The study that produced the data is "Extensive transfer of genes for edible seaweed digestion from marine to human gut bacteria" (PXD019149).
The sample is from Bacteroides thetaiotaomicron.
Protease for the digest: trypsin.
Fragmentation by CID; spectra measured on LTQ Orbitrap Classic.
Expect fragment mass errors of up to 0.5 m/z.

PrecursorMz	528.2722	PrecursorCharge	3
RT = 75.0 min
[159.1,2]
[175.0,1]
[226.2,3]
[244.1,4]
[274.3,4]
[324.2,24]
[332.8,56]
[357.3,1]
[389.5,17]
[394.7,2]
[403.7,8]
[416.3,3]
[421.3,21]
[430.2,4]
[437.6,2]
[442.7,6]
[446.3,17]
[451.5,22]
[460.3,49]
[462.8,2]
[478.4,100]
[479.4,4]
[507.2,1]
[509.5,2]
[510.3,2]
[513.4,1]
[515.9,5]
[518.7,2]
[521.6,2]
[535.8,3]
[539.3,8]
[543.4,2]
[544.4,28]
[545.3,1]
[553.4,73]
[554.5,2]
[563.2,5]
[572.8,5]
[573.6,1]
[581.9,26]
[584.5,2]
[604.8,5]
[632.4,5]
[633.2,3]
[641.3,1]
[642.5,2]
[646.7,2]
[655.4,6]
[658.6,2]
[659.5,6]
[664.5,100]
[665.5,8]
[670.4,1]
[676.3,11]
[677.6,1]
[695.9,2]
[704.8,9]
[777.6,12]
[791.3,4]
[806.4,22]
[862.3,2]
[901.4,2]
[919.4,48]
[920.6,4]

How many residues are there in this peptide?
13 amino acid residues.

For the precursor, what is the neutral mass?
1581.795 Da, from (m/z − 1.00728) × 3.

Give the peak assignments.
y4 = 478.4; y5 = 664.5; b9(2+) = 553.4; y5(2+) = 332.8; b8(2+) or y4-H2O = 460.3; b8 = 919.4; b5 = 544.4; b10(2+) = 581.9; b7 = 806.4; b8-H2O(2+) = 451.5; y3 = 421.3; y6(2+) = 389.5; y6 = 777.6; b12(2+) = 704.8; y5 M+1 = 665.5; b7(2+) = 403.7; b11(2+) = 655.4; b6 = 659.5; b2 = 244.1; y2 = 274.3; b8 M+1 = 920.6; y4 M+1 = 479.4; b2-H2O = 226.2; b4 = 416.3; b5 M+1 = 545.3

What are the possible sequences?
1) DKATQDFLWGFVR - very high

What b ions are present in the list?
b2, b4, b5, b6, b7, b8, b9, b10, b11 and b12.

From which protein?
Ferritin (ftnA, A0A174VXM1), residues 113 to 125 (not unique: other genes encoding it, 2).

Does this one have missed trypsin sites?
The count is 1, after K2.

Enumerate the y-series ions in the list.
y2, y3, y4, y5 and y6.